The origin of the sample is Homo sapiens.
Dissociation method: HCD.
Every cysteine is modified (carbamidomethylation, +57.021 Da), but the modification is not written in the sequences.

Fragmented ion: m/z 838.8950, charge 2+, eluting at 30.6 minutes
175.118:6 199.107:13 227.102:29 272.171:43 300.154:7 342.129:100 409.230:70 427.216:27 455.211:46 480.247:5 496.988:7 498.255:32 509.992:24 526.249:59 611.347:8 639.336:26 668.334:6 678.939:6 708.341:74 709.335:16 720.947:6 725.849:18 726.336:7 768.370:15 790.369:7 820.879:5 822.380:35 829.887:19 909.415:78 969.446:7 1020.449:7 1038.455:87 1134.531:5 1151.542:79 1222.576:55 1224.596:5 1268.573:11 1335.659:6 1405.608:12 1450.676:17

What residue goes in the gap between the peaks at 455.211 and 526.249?
Gap 71.038: alanine (A), residue mass 71.037.

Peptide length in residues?
The peptide has 15 residues.

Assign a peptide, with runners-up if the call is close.
PEDLALESNPSDHPR
Assignment confidence: 99%

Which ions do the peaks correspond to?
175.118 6 y1
199.107 13 a2
227.102 29 b2
272.171 43 y2
300.154 7 int. DLA
342.129 100 b3
409.230 70 y3
427.216 27 a4
455.211 46 b4
480.247 5 none
496.988 7 none
498.255 32 a5
509.992 24 none
526.249 59 b5
611.347 8 none
639.336 26 b6
668.334 6 y12++
678.939 6 none
708.341 74 y6
709.335 16 none
720.947 6 none
725.849 18 y13++
726.336 7 none
768.370 15 b7
790.369 7 y14++
820.879 5 none
822.380 35 y7
829.887 19 p-H2O++
909.415 78 y8
969.446 7 b9
1020.449 7 y9-H2O
1038.455 87 y9
1134.531 5 none
1151.542 79 y10
1222.576 55 y11
1224.596 5 none
1268.573 11 none
1335.659 6 y12
1405.608 12 b13
1450.676 17 y13

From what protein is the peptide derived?
Cyclin-Y-like protein 1 (CCNYL1, Q8N7R7), residues 72 to 86.

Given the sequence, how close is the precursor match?
Error in ppm: -2.8 (calculated m/z 838.8974).

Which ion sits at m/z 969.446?
m/z 969.446 is b9: the first 9 residues (PEDLALESN), charge 1+.

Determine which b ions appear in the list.
b2, b3, b4, b5, b6, b7, b9 and b13.